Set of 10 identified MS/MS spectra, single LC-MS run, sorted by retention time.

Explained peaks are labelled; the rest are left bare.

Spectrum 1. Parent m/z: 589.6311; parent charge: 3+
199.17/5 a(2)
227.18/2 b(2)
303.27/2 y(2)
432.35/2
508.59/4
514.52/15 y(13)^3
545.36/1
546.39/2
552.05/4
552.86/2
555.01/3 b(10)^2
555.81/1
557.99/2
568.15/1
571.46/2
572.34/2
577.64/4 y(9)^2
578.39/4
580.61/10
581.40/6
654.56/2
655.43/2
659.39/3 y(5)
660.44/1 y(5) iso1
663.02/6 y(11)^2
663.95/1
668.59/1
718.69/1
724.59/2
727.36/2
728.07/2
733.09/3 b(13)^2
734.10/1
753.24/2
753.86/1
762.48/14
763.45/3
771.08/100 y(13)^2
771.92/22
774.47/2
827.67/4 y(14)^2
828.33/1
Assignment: LISEGNHNKDNIEQR
Certainty: 99%

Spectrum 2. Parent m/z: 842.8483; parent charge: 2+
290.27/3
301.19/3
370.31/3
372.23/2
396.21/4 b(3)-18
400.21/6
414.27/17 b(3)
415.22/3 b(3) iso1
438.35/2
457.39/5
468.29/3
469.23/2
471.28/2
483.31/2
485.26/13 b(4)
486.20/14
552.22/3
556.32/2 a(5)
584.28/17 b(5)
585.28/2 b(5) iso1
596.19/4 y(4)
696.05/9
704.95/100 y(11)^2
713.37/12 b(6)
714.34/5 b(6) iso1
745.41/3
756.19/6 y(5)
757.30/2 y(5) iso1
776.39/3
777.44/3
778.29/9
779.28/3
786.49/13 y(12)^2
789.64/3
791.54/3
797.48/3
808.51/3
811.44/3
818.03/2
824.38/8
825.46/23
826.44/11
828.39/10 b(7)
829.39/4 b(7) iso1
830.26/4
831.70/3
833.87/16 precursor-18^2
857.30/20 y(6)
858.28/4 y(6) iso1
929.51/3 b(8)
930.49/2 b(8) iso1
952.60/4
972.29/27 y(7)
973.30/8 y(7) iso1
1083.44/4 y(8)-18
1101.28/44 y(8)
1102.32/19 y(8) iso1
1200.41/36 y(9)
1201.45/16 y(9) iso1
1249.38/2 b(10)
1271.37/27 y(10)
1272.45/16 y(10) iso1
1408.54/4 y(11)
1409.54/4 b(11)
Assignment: IYHAVEDTC(cam)C(cam)C(cam)TR
Certainty: 99%

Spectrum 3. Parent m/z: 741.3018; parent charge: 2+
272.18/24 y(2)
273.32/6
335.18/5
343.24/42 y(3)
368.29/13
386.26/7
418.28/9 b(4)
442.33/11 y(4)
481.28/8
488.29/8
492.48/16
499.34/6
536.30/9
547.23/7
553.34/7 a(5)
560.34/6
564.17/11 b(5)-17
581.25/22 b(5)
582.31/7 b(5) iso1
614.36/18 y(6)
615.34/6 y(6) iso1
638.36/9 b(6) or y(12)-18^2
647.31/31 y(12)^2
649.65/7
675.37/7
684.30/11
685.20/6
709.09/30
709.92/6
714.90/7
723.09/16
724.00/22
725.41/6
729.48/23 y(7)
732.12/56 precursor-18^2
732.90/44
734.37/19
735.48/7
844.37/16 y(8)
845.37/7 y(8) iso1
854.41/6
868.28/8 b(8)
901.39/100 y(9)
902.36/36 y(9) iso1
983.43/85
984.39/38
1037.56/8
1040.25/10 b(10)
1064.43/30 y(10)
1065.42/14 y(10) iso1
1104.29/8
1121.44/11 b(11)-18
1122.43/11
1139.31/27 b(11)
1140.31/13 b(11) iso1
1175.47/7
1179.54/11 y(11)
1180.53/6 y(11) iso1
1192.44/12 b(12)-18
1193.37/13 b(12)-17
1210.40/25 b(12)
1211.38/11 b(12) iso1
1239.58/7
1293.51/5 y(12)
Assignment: GMNDYGDDGDVAPR
Certainty: 98%

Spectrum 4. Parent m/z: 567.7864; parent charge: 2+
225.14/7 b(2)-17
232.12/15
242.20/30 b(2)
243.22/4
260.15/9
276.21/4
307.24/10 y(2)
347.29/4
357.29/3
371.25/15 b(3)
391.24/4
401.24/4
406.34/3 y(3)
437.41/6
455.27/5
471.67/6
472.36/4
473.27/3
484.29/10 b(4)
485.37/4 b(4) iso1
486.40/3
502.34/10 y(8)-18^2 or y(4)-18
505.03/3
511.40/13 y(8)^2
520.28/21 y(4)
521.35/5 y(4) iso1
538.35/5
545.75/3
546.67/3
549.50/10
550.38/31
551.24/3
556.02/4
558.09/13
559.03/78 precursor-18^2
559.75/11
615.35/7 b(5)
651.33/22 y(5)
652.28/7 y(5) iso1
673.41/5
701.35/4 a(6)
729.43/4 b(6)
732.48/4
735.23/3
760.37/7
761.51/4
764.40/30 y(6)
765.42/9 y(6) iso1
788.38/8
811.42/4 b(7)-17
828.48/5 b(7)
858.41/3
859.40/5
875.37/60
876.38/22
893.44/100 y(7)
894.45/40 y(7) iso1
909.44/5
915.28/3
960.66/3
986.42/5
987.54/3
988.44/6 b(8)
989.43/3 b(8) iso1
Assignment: LQELMNVC(cam)K
Certainty: 99%

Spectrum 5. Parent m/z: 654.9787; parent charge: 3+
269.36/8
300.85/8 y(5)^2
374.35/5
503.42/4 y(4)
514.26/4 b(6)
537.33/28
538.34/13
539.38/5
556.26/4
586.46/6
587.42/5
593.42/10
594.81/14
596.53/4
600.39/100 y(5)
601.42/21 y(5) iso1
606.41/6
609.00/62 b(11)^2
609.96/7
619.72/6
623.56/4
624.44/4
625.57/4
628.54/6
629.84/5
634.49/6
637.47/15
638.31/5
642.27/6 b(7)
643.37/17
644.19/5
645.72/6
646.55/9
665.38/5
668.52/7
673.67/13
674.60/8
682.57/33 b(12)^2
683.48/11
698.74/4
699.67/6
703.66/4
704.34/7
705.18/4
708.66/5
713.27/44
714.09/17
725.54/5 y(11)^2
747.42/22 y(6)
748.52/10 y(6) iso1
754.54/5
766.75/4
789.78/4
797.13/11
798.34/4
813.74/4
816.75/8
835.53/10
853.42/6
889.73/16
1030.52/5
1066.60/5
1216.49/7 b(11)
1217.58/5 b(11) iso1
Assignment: GTGGLQQNC(cam)NWFPTNLR
Certainty: 90%

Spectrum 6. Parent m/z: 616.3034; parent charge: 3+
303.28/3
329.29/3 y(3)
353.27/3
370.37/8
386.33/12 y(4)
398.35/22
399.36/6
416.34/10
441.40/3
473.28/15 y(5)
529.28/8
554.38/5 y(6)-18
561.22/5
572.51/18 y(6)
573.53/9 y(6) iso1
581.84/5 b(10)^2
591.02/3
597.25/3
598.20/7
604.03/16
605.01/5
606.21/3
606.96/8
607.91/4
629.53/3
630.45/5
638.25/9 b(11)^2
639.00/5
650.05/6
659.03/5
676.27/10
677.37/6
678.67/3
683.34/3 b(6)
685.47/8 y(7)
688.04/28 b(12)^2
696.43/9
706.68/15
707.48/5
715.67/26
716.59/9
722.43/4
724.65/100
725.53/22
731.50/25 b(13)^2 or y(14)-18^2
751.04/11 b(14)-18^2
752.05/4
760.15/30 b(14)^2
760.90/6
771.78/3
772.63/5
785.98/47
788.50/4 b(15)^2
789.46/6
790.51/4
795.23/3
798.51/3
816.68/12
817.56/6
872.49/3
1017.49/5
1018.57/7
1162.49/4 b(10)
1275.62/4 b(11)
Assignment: FYGDSLSQTYLVSGGPR
Certainty: 90%

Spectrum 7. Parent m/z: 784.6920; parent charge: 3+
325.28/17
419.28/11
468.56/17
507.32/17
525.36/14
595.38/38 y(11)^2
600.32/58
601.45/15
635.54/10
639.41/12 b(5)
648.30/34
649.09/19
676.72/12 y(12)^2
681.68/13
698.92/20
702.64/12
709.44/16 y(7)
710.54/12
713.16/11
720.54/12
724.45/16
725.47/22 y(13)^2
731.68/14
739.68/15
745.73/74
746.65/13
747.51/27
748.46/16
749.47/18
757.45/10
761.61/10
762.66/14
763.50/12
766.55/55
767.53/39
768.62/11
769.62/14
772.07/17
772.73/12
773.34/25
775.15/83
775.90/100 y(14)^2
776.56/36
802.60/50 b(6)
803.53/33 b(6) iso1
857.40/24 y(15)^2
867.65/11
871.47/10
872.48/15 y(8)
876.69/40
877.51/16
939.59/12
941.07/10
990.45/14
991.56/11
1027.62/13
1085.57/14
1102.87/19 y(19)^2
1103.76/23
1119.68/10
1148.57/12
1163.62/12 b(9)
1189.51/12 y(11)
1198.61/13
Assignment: FLNTYYTPYPGYYFSGDGAR
Certainty: 90%

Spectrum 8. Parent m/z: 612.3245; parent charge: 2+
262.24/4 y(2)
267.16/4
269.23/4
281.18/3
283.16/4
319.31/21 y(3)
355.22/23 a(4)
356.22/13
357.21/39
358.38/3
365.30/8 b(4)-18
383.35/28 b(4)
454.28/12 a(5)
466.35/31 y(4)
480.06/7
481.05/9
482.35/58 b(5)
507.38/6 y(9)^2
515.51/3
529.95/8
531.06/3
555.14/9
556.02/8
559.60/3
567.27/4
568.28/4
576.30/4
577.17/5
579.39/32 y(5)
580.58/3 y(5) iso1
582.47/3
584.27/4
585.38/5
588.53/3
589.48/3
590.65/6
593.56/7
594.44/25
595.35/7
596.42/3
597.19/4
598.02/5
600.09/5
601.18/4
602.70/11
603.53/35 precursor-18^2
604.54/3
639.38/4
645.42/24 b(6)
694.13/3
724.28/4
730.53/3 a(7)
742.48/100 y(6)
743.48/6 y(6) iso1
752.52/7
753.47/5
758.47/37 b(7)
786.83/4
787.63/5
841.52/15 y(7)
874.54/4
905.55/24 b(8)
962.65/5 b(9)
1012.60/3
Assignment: (pyro)-QVTAVYLFGSR
Certainty: 99%

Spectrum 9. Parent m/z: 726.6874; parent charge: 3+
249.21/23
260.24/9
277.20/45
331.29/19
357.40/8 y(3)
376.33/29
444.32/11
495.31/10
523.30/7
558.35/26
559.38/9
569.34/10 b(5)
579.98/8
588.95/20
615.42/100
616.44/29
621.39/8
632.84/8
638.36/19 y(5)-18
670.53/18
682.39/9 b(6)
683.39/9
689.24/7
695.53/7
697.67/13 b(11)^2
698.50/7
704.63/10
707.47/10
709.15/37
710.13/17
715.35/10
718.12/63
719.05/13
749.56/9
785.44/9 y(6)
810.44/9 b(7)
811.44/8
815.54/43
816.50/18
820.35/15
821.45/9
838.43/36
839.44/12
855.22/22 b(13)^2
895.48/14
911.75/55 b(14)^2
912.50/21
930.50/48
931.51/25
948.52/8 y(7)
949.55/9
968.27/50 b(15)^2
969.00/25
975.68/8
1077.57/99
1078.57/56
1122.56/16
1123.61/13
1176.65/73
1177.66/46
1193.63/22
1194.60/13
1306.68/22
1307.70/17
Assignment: NDPNQLQEYQYEWLLPK
Certainty: 90%

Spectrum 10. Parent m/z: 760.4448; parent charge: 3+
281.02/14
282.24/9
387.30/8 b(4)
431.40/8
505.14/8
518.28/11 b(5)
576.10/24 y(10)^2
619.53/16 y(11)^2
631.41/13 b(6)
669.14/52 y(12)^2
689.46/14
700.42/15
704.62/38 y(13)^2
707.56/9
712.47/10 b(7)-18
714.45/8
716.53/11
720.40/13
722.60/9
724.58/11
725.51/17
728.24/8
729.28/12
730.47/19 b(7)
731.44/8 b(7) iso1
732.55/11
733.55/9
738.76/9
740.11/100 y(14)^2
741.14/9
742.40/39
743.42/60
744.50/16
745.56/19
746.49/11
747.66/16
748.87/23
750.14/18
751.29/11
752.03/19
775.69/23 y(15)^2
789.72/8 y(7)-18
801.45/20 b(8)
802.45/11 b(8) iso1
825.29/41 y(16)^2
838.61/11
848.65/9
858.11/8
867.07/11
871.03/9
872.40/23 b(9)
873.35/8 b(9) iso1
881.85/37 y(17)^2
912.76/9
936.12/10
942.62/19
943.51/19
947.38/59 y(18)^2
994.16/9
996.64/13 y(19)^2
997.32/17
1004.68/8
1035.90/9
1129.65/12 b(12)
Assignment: (ac)-SSAVMIVAAAVSVPFIAILLHK
Certainty: 90%

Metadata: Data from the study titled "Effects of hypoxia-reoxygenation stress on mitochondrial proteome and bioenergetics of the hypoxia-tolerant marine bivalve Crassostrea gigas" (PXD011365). The sample material stems from Magallana gigas. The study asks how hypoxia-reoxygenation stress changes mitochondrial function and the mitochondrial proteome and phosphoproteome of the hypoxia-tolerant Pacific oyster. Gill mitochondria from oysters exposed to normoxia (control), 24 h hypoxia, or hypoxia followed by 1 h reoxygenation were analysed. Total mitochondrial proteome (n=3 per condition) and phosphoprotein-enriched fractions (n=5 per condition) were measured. The sample: material: gill mitochondria; extract: phosphoprotein-enriched mitochondrial proteins. Proteolysis was carried out with trypsin. Fragmented by CID. The fragment scans are low resolution (about ±0.5 m/z).